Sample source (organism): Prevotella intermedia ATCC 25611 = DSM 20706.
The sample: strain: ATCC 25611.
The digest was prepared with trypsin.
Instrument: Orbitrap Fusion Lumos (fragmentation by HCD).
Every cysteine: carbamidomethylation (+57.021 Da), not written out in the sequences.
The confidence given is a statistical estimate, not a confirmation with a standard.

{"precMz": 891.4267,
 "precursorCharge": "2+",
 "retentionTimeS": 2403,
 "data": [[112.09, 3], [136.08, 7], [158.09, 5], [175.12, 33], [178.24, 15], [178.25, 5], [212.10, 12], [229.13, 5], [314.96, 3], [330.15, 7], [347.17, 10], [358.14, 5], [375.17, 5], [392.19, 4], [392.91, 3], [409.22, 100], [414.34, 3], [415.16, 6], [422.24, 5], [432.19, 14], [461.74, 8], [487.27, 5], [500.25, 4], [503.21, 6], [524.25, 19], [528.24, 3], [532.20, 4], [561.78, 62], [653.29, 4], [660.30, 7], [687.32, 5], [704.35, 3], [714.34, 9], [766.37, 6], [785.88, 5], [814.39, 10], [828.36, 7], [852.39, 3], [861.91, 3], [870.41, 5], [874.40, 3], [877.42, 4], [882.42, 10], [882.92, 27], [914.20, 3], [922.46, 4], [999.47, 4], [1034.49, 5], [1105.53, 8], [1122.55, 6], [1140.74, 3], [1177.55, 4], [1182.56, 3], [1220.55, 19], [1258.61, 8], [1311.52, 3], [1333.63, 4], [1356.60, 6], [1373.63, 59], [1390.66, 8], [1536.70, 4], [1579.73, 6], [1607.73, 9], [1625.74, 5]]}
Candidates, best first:
1) [+26.0157]-QGYGIDAERLEDYAR [0.80]
2) something else [0.20]
Labelled peaks: 112.09 is imm R-NH3 | 136.08 is imm Y | 158.09 is y1-NH3 | 175.12 is y1 | 212.10 is b2 | 229.13 is y2-NH3 | 347.17 is a3 | 358.14 is b3-NH3 | 375.17 is b3 | 392.19 is y3-NH3 | 409.22 is y3 | 415.16 is b4-NH3 | 432.19 is b4 | 461.74 is y7++ | 524.25 is y4 | 528.24 is b5-NH3 | 561.78 is y9++ | 653.29 is y5 | 660.30 is b6 | 687.32 is b12++ | 704.35 is y12++ | 766.37 is y6 | 785.88 is y13++ | 814.39 is y14++ | 882.42 is precursor-H2O++ | 882.92 is precursor-NH3++ | 1034.49 is y8-NH3 | 1105.53 is y9-NH3 | 1122.55 is y9 | 1220.55 is y10-NH3 | 1258.61 is b11 | 1333.63 is y11-NH3 | 1356.60 is b12-NH3 | 1373.63 is b12 | 1390.66 is y12-NH3 | 1536.70 is b13 | 1579.73 is a14 | 1607.73 is b14